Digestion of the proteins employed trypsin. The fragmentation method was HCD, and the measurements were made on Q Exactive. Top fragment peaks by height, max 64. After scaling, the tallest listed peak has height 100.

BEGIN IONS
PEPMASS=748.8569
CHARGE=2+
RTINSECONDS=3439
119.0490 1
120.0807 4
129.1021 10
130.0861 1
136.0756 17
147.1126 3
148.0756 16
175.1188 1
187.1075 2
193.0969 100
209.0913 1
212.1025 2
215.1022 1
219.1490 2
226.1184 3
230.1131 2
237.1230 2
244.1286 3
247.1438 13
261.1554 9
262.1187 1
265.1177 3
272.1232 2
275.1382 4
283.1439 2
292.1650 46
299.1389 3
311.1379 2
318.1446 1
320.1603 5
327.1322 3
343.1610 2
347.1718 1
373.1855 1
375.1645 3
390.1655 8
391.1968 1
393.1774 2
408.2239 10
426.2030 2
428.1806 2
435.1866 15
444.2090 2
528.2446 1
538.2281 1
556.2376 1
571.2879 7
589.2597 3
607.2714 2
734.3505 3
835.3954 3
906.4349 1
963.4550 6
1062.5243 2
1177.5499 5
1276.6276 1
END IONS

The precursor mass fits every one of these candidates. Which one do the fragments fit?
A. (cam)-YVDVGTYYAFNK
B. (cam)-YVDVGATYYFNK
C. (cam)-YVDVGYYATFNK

B.

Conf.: strong
Ions assigned: 120.0807 imm(F); 129.1021 y1-H2O; 130.0861 y1-NH3; 136.0756 imm(Y); 147.1126 y1; 187.1075 int. VD-CO; 193.0969 a1; 212.1025 int. GAT-H2O; 215.1022 int. VD; 230.1131 int. GAT; 237.1230 int. TY-CO; 244.1286 y2-NH3; 261.1554 y2; 262.1187 int. FN; 265.1177 int. TY; 272.1232 int. DVG; 283.1439 int. YF-CO; 292.1650 a2; 299.1389 int. YY-CO; 311.1379 int. YF; 320.1603 b2; 327.1322 int. YY; 343.1610 int. DVGA; 391.1968 y3-NH3; 393.1774 int. GATY; 408.2239 y3; 428.1806 int. TYY; 435.1866 b3; 571.2879 y4; 734.3505 y5; 835.3954 y6; 906.4349 y7; 963.4550 y8; 1062.5243 y9; 1177.5499 y10; 1276.6276 y11